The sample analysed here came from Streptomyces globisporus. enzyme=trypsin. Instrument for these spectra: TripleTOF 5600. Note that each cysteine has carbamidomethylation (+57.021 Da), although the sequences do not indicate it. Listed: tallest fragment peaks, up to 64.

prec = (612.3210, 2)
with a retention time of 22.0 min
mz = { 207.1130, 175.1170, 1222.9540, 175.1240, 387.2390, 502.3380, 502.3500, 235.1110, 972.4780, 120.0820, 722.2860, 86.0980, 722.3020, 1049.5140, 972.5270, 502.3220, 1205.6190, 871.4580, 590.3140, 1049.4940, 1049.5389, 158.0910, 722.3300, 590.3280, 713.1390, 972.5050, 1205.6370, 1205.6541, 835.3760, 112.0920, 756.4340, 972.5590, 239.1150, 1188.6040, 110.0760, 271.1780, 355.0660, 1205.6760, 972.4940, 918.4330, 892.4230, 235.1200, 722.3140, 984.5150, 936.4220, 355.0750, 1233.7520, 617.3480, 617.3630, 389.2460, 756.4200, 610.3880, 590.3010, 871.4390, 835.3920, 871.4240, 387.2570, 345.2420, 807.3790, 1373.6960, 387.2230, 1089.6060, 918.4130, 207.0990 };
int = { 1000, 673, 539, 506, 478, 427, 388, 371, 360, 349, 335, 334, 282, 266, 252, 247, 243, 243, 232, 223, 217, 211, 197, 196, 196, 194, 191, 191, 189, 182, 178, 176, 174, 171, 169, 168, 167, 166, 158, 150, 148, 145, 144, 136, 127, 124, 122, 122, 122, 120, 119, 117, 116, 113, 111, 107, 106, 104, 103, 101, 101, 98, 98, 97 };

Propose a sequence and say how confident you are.
1. SFTDRDLTLR [firm, 99%]

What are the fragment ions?
L/I immonium 86.0980, F immonium 120.0820, y1-NH3 158.0910, y1 175.1170, a2 207.1130, b2 235.1110, y2-NH3 271.1780, y6^2 387.2390, y3 389.2460, y4 502.3380, y5 617.3630, b6 722.3140, y6-NH3 756.4340, b7 835.3920, y7-NH3 871.4580, b8-H2O 918.4330, y8-NH3 972.5050, b9 1049.5140

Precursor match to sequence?
The theoretical m/z is 612.3226, which gives an error of -2.6 ppm.

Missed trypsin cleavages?
1 found, after R5.